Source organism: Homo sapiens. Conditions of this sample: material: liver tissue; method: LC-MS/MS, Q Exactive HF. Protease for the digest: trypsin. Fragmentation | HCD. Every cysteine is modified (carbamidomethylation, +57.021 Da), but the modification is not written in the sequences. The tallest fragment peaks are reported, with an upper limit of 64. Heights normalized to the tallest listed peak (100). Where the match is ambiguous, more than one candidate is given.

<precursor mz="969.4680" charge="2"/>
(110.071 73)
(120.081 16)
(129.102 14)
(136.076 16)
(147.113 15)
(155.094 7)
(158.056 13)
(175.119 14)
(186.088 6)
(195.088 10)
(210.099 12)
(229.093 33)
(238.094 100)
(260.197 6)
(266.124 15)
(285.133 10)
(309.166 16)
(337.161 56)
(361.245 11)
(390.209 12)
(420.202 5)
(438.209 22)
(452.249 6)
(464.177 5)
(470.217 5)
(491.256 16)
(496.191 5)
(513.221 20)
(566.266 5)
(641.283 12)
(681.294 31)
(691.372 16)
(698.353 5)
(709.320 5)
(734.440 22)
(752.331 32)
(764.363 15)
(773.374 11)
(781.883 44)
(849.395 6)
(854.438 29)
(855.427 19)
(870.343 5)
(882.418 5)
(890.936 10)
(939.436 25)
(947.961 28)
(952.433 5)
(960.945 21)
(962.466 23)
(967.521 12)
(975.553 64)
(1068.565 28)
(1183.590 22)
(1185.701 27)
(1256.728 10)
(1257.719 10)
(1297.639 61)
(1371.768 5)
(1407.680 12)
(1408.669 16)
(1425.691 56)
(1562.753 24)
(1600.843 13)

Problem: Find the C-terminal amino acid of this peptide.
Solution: R (arginine).

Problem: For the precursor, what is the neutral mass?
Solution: 1936.921 Da = 2 × (m/z − 1.00728).

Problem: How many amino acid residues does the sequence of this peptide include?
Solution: Peptide length = 17 residues.

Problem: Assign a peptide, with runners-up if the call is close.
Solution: (+43.01)-NAFHQNDTIYSLTSAGR (fairly confident, 90%)

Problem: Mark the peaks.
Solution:
110.071 → Imm-H
1297.639 → y12
1425.691 → y13
781.883 → y14 2+
229.093 → b2
854.438 → y8
1068.565 → y10
1562.753 → y14
1183.590 → y11
960.945 → precursor-NH3 2+
513.221 → b4
855.427 → y15 2+
136.076 → Imm-Y
1408.669 → y13-NH3
120.081 → Imm-F
491.256 → y5
691.372 → y7
266.124 → HQ internal
175.119 → y1
158.056 → b1
967.521 → y9
641.283 → b5
390.209 → y4
1407.680 → y13-H2O
773.374 → y14-NH3 2+
285.133 → FH internal
890.936 → y16 2+
496.191 → b4-NH3
870.343 → b7